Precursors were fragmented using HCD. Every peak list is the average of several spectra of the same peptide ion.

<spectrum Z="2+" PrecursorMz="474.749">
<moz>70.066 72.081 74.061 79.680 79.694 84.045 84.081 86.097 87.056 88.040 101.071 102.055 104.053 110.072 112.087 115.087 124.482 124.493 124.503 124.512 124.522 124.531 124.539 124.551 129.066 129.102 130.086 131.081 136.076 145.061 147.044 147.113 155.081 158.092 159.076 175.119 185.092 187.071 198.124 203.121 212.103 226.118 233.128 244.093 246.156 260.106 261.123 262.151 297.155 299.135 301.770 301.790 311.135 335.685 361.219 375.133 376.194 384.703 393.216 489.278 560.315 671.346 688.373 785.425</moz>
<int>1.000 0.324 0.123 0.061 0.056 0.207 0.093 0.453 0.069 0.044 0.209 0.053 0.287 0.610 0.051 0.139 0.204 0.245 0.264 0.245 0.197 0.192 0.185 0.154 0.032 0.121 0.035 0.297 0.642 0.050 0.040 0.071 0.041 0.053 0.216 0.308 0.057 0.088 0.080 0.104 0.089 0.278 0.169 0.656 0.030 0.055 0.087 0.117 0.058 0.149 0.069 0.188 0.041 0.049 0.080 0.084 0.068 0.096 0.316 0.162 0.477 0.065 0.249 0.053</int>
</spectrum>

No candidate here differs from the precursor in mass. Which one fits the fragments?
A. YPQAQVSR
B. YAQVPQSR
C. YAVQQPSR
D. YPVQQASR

Option A.

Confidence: 0.99
Peaks accounted for:
70.066	immonium P
72.081	immonium V
84.045	immonium Q-17
101.071	immonium Q
112.087	immonium R-17
136.076	immonium Y
158.092	y1-17
175.119	y1
233.128	a2
261.123	b2
262.151	y2
297.155	internal-PQA
335.685	y6-18^2
361.219	y3
384.703	y7-17^2
393.216	y7^2
489.278	y4
560.315	y5
671.346	y6-17
688.373	y6
785.425	y7